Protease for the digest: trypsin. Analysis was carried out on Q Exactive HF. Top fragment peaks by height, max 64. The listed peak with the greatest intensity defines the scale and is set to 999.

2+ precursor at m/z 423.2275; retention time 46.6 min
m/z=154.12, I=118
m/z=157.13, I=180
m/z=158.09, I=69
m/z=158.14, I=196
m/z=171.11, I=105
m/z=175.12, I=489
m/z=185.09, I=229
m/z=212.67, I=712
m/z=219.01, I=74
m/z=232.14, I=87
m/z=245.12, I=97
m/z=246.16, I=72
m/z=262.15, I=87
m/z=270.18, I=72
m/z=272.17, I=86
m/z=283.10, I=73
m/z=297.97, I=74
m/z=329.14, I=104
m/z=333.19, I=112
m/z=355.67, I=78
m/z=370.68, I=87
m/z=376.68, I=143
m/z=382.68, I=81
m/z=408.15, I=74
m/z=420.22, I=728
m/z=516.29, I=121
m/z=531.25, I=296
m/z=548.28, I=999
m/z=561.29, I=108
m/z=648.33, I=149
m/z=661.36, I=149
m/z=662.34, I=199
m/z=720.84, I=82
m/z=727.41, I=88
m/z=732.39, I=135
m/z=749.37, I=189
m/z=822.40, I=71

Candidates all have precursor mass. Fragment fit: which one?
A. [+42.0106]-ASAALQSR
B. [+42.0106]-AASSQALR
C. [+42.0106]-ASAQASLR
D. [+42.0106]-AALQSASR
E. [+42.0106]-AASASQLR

D, which is [+42.0106]-AALQSASR.

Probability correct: 99%
Labelled peaks:
- 548.28: y5
- 420.22: y4
- 175.12: y1
- 531.25: y5-NH3
- 185.09: b2
- 661.36: y6
- 732.39: y7
- 333.19: y3
- 245.12: y2-NH3
- 262.15: y2
- 270.18: a3
- 158.09: y1-NH3